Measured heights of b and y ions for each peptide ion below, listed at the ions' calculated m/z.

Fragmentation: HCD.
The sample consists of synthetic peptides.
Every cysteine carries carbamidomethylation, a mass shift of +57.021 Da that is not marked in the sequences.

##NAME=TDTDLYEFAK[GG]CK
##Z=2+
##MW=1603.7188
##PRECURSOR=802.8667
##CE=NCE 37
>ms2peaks
(1287.604, 50) <y9>
(1172.577, 70) <y8>
(1059.493, 390) <y7>
(896.429, 340) <y6>
(767.387, 460) <y5>
(620.318, 380) <y4>
(549.281, 579) <y3>
(433.157, 370) <b4>
(318.130, 120) <b3>
(307.143, 569) <y2>
(217.082, 999) <b2>
(147.113, 140) <y1>
//

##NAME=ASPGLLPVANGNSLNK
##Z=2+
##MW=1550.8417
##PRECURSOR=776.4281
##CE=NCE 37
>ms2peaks
(1393.780, 20) <y14>
(1296.727, 20) <y13>
(1239.706, 10) <y12>
(1126.621, 140) <y11>
(1013.537, 999) <y10>
(916.485, 100) <y9>
(817.416, 280) <y8>
(746.379, 180) <y7>
(632.336, 180) <y6>
(575.315, 60) <y5>
(563.814, 10) <y11^2+>
(539.319, 40) <b6>
(507.272, 70) <y10^2+>
(461.272, 100) <y4>
(426.235, 180) <b5>
(374.240, 40) <y3>
(313.151, 140) <b4>
(261.156, 150) <y2>
(159.076, 40) <b2>
(147.113, 50) <y1>
//

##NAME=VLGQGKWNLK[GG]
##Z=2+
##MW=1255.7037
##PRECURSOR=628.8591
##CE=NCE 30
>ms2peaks
(1157.643, 80) <y9>
(1044.558, 999) <y8>
(996.562, 190) <b9>
(987.537, 120) <y7>
(883.478, 120) <b8>
(859.478, 460) <y6>
(802.457, 110) <y5>
(769.436, 50) <b7>
(674.362, 130) <y4>
(583.356, 40) <b6>
(579.325, 260) <y9^2+>
(522.783, 280) <y8^2+>
(494.272, 100) <y7^2+>
(488.283, 90) <y3>
(455.261, 20) <b5>
(398.240, 50) <b4>
(374.240, 270) <y2>
(270.181, 100) <b3>
(261.156, 709) <y1>
(213.160, 490) <b2>
//

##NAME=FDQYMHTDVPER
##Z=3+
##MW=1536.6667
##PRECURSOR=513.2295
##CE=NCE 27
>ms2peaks
(1147.520, 20) <y9>
(1038.399, 10) <b8>
(984.457, 60) <y8>
(853.416, 120) <y7>
(716.357, 200) <y6>
(695.806, 999) <y11^2+>
(638.293, 420) <y10^2+>
(615.310, 90) <y5>
(574.264, 290) <y9^2+>
(554.225, 20) <b4>
(519.703, 30) <b8^2+>
(500.283, 190) <y4>
(492.732, 140) <y8^2+>
(427.212, 180) <y7^2+>
(411.666, 20) <b6^2+>
(401.214, 250) <y3>
(391.161, 50) <b3>
(263.103, 230) <b2>
(201.111, 30) <y3^2+>
(175.119, 60) <y1>
//

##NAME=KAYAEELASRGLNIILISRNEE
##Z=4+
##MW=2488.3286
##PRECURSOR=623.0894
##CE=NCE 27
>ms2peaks
(973.531, 20) <y8>
(871.994, 120) <b16^2+>
(860.447, 480) <y7>
(815.452, 330) <b15^2+>
(807.452, 10) <y14^2+>
(781.432, 60) <b21^3+>
(758.910, 999) <b14^2+>
(747.363, 350) <y6>
(738.418, 20) <b20^3+>
(702.367, 699) <b13^2+>
(700.404, 20) <b19^3+>
(692.325, 20) <b6>
(645.346, 40) <b12^2+>
(634.279, 290) <y5>
(547.247, 40) <y4>
(543.970, 30) <b15^3+>
(506.275, 30) <b14^3+>
(468.581, 20) <b13^3+>
(438.727, 10) <b8^2+>
(430.727, 60) <y7^2+>
(374.185, 70) <y6^2+>
(148.060, 60) <y1>
//

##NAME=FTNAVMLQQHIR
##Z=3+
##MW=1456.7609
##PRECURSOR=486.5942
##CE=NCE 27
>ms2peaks
(1095.609, 40) <y9>
(1024.572, 200) <y8>
(925.504, 759) <y7>
(794.463, 470) <y6>
(681.379, 450) <y5>
(655.854, 549) <y11^2+>
(605.330, 999) <y10^2+>
(553.320, 330) <y4>
(548.308, 470) <y9^2+>
(533.272, 30) <b5>
(512.790, 659) <y8^2+>
(463.255, 669) <y7^2+>
(434.203, 90) <b4>
(425.262, 220) <y3>
(397.735, 200) <y6^2+>
(363.166, 80) <b3>
(288.203, 140) <y2>
(249.123, 440) <b2>
(175.119, 180) <y1>
//

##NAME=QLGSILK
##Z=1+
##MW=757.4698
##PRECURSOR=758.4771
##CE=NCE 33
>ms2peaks
(612.372, 140) <b6>
(499.287, 759) <b5>
(386.203, 999) <b4>
(373.281, 769) <y3>
(260.197, 609) <y2>
(242.150, 240) <b2>
(147.113, 490) <y1>
//

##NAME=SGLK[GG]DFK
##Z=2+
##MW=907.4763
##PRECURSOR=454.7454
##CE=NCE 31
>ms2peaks
(821.452, 230) <y6>
(764.430, 290) <y5>
(762.378, 20) <b6>
(651.346, 609) <y4>
(615.310, 160) <b5>
(500.283, 70) <b4>
(411.229, 70) <y6^2+>
(409.208, 290) <y3>
(382.719, 230) <y5^2+>
(294.181, 999) <y2>
(258.145, 70) <b3>
(147.113, 350) <y1>
(145.061, 180) <b2>
//